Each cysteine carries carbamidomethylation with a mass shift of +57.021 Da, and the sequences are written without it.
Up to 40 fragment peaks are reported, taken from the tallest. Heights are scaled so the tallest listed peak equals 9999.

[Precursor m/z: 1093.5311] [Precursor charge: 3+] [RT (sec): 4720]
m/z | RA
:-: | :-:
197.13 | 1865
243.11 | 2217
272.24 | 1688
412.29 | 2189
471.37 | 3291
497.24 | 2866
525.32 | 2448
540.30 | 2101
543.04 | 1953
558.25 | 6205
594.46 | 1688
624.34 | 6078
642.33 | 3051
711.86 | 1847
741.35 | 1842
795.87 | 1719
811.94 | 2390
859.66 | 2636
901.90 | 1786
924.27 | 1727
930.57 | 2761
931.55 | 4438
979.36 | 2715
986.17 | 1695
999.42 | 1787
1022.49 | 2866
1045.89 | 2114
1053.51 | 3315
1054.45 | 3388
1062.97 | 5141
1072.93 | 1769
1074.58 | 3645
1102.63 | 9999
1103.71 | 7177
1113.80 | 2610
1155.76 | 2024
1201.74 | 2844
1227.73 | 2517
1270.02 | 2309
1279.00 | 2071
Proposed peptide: AGEN[+0.9840]GIVVANQTPFYGESGGQVGDTGTISGPGLK
Estimated confidence: probable
Alternative assignments: nothing close
Monoisotopic mass: 3277.5739 Da | Intensity explained: 63% | Protein match: Alanine--tRNA ligase (alaS, A9W5Y4) | Protein positions: 484-517
Assignments:
| m/z | ion |
|---|---|
| 272.24 | b6 2+ |
| 412.29 | b5-H2O |
| 471.37 | y5 |
| 525.32 | b6-H2O |
| 540.30 | y6-H2O |
| 543.04 | b6 or y12-H2O 2+ |
| 558.25 | y6 |
| 624.34 | b7-H2O |
| 642.33 | b7 |
| 741.35 | b8 |
| 930.57 | y10 |
| 931.55 | y20-H2O 2+ |
| 1053.51 | y22-H2O 2+ |
| 1054.45 | b11 |
| 1062.97 | y22 2+ |
| 1102.63 | y12 |
| 1103.71 | y12 13C |
| 1155.76 | b12 |
| 1201.74 | y13 |
| 1270.02 | y26 2+ |

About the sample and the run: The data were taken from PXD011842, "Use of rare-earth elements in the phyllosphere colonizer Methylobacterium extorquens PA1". The sample was taken from Methylorubrum extorquens PA1. The sample: strain: PA1; material: bacterial cells. The digestion used trypsin. Run on Orbitrap Fusion, fragmented with HCD. Fragments were measured at unit resolution, so match them within 0.5 m/z.